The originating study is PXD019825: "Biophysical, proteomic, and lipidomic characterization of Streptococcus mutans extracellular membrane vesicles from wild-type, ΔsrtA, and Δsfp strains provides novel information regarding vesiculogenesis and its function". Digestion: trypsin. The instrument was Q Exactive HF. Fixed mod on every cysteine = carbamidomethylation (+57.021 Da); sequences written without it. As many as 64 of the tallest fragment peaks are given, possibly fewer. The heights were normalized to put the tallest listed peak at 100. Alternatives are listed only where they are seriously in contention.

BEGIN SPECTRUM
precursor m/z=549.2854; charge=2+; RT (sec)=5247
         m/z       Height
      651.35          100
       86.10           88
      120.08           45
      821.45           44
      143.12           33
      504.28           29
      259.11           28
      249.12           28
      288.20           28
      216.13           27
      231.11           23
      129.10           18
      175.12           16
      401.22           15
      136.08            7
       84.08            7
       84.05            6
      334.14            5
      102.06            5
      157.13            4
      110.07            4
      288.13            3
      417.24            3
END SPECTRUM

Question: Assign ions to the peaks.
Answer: y1 175.12, y2 288.20, y3 417.24, y4 504.28, y5 651.35, y7 821.45, b3 334.14, b2-18 259.11, a1 102.06, a2 249.12, imm(E-18) 84.05, imm(L/I) 86.10, imm(F) 120.08

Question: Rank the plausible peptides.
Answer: EFGIFSELR (confidence 0.99)

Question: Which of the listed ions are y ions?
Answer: y1, y2, y3, y4, y5 and y7.